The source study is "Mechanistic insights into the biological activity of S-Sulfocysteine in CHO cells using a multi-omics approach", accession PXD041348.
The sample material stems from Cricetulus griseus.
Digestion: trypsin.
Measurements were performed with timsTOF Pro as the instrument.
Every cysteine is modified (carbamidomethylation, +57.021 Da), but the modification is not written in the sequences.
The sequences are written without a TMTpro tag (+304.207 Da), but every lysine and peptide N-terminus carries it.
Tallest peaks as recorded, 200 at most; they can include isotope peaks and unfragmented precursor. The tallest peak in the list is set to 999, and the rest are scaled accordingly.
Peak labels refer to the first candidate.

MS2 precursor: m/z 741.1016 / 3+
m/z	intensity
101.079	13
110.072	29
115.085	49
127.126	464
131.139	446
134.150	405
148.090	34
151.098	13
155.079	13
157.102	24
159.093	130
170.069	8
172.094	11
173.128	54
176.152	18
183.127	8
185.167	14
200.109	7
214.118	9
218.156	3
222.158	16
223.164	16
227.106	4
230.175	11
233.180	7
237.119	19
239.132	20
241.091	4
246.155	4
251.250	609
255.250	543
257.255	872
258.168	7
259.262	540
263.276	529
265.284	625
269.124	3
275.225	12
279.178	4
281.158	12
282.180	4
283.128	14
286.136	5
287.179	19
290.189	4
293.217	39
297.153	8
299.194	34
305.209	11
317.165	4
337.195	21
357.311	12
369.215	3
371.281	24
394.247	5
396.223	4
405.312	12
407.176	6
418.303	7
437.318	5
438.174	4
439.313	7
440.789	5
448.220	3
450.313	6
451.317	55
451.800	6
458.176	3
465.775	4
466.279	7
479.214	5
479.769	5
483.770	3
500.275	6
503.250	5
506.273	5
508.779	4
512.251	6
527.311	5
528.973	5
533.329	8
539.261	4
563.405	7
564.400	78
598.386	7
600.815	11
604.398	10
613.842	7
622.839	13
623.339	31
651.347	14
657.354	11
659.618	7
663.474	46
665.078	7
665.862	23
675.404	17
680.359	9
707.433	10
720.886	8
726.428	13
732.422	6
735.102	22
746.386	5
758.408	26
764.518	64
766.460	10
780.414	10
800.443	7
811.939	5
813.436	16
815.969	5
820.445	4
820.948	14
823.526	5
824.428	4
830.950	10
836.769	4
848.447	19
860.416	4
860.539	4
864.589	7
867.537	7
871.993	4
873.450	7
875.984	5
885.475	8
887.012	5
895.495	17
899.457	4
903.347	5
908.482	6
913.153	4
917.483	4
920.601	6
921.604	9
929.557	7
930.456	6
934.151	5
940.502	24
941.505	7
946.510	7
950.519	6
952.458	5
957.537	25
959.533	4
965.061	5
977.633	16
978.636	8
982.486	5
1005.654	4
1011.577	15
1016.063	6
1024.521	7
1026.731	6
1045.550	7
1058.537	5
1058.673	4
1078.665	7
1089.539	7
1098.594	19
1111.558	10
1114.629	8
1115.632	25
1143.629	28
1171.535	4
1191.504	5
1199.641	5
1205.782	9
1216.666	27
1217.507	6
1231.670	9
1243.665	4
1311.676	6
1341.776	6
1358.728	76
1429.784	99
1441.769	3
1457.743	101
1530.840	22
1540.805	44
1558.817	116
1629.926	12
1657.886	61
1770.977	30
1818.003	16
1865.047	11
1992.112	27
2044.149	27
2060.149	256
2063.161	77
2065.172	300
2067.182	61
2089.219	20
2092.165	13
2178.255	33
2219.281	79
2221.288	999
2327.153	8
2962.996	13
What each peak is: precursor 2221.288, reporter ion 127.126, reporter ion 131.139, reporter ion 134.150, immonium W 159.093, b12 1558.817, y2 564.400, b10 1358.728, y4 764.518, b13 1657.886, y1 451.317, y3 663.474, b12-18 1540.805, b14 1770.977, b7 1143.629, b6 957.537, b6-17 940.502, precursor-18(3+) 735.102, b3 675.404, y7 977.633, y14 1818.003, b13-17(2+) 820.948, b9(2+) 651.347, b8(2+) 622.839, y7 13C 978.636, b11-17(2+) 720.886, b6-17 13C 941.505, y8 1078.665, b8-18(2+) 613.842, y6 920.601, b4 732.422, y6-18(2+) 451.800, b13-18(2+) 820.445
Proposed sequence: VRDGPQWTGGVTVLK
Assignment confidence: highly likely, 90%
PTMs: only the fixed ones
Intensity explained: 34%
Bond coverage: 12 of 14
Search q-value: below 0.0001
Precursor neutral mass: 2220.283 Da